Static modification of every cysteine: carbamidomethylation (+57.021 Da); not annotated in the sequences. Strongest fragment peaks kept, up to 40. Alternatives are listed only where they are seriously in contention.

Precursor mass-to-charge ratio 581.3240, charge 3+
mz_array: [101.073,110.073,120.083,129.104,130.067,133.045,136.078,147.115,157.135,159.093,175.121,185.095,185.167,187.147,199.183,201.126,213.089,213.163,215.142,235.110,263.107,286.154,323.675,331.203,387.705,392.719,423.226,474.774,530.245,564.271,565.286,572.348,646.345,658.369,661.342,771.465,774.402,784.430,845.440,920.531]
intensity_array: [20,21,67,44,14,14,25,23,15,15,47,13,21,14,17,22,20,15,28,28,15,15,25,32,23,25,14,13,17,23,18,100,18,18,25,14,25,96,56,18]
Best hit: KFSPWQALPDPTVQK
Reliability: fairly confident, 90%
PTMs: none
Molecular formula: C82H124N20O22
Monoisotopic mass: 1740.9199 Da
Mass error: +17.4 ppm
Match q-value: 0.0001
Protein: 2-hydroxyacid dehydrogenase (RAK27_14220, A0AAW9JW46)
Taxon: Carnobacterium maltaromaticum
Measured neutral mass: 1740.950 Da
Annotated peaks: {"572.348": "y5", "784.430": "y7", "120.083": "imm(F)", "845.440": "b7", "129.104": "y1-H2O", "235.110": "FS internal", "392.719": "y7++", "323.675": "b5++", "774.402": "b6", "387.705": "b6++", "147.115": "y1", "201.126": "TV internal", "101.073": "imm(Q)", "213.089": "PD internal", "646.345": "b5", "159.093": "imm(W)", "423.226": "b7++", "185.095": "SP internal"}

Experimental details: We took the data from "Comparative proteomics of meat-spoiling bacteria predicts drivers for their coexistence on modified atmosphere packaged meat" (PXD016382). Recorded for this sample: material: bacterial cells; medium: meat simulation medium; time: exponential growth phase. Digestion of the proteins employed trypsin. MS2 spectra: HCD, acquired on Q Exactive HF-X.